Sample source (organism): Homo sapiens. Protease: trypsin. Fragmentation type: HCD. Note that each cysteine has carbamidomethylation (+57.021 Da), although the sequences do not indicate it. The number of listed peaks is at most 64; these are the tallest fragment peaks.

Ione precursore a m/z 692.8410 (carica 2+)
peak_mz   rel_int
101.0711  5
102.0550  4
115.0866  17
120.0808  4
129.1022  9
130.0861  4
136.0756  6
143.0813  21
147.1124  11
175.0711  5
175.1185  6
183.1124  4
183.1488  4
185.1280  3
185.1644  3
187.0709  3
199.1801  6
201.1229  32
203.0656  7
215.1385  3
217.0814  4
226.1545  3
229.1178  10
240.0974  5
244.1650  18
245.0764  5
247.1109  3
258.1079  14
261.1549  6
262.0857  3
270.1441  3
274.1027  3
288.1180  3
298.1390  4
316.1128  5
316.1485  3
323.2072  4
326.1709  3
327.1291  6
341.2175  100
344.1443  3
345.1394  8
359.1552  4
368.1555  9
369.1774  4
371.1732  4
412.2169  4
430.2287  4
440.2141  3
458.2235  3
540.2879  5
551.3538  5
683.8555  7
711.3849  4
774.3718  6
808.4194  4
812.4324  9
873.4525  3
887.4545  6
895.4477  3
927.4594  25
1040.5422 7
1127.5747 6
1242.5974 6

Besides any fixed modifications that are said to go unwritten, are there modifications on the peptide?
Nope.

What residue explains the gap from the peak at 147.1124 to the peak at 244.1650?
The spacing comes out at 97.0526. That corresponds to proline (P), residue mass 97.0528.

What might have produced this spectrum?
AADSLDTCPIPPK - 0.99

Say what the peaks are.
341.2175 [y(3)]; 201.1229 [SL internal]; 927.4594 [y(8)]; 143.0813 [b(2)]; 244.1650 [y(2)]; 115.0866 [a(2)]; 258.1079 [b(3)]; 147.1124 [y(1)]; 229.1178 [LD internal]; 812.4324 [y(7)]; 129.1022 [y(1)-H2O]; 345.1394 [b(4)]; 203.0656 [DS internal]; 1040.5422 [y(9)]; 1127.5747 [y(10)]; 327.1291 [b(4)-H2O]; 1242.5974 [y(11)]; 240.0974 [b(3)-H2O]; 551.3538 [y(5)]; 175.0711 [DS-CO internal]; 130.0861 [y(1)-NH3]; 298.1390 [DSL-H2O internal]; 323.2072 [y(3)-H2O]; 371.1732 [CPI internal]; 430.2287 [a(5)]; 217.0814 [DT internal]; 711.3849 [y(6)]; 183.1124 [SL-H2O internal]; 316.1485 [DSL internal]; 262.0857 [TC internal]; 440.2141 [b(5)-H2O]; 274.1027 [ADS internal]; 458.2235 [b(5)]; 226.1545 [y(2)-H2O]; 187.0709 [AD internal]

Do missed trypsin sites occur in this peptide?
Count: 0.

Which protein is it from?
Zinc finger protein 512B (ZNF512B, Q96KM6), residues 346 to 358.

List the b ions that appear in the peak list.
b2, b3, b4 and b5.

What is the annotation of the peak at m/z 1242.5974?
The peak at m/z 1242.5974 is y(11): the last 11 residues (DSLDTCPIPPK), charge 1+.